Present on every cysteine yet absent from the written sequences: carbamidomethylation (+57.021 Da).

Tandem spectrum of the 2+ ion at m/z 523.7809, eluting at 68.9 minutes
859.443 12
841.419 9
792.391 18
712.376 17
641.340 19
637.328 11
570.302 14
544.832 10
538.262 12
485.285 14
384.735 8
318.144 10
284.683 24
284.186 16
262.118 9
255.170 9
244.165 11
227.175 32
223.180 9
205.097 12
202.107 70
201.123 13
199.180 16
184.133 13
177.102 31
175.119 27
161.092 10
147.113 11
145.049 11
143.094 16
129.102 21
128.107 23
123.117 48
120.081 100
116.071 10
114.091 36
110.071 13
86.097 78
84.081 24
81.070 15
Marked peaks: none made
Peptide call: no confident match
Observed mass: 1045.547 Da

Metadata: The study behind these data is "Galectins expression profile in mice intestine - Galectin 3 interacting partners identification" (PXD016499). Origin (species): Mus musculus. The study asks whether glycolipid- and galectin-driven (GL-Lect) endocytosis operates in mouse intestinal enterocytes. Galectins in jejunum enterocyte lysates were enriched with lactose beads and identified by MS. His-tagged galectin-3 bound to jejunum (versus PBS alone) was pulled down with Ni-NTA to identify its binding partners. Proteolytic enzyme: trypsin. Precursors were fragmented using HCD.